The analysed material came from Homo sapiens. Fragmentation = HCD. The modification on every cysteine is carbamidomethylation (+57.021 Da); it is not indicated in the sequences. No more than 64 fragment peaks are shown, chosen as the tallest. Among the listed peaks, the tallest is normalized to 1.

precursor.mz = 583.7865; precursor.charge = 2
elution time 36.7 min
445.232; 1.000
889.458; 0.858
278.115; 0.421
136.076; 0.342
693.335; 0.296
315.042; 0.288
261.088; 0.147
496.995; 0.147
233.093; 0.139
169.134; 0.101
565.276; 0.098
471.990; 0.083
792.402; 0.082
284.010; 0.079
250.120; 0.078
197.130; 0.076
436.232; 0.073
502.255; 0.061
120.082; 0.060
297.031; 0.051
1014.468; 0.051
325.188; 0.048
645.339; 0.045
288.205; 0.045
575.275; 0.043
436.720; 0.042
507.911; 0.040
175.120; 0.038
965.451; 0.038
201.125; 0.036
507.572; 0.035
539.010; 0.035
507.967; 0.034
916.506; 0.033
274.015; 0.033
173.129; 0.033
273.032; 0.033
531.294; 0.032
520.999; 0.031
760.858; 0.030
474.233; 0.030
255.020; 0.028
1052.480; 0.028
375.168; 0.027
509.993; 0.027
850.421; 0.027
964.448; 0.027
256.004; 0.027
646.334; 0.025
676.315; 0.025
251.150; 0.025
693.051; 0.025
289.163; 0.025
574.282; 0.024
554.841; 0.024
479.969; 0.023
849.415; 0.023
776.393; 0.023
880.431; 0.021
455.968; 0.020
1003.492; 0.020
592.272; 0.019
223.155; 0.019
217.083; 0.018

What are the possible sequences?
YNPVQEFNR
Confidence: 0.99
Lower-ranked matches: none

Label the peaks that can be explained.
175.12 y1, 289.16 y2, 436.23 y3, 565.28 y4, 693.34 y5, 792.40 y6, 889.46 y7, 445.23 y7^2, 1003.49 y8, 502.26 y8^2, 278.12 b2, 375.17 b3, 474.23 b4, 436.72 y7-NH3^2, 261.09 b2-NH3, 250.12 a2, 575.28 parent-NH3^2, 169.13 internal PV-CO, 197.13 internal PV, 325.19 internal PVQ, 120.08 F immonium, 136.08 Y immonium

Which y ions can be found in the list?
y1, y2, y3, y4, y5, y6, y7 and y8.

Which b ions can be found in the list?
b2, b3 and b4.

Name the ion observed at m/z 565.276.
The signal at m/z 565.276 corresponds to y4, namely the last 4 residues (EFNR), charge 1+.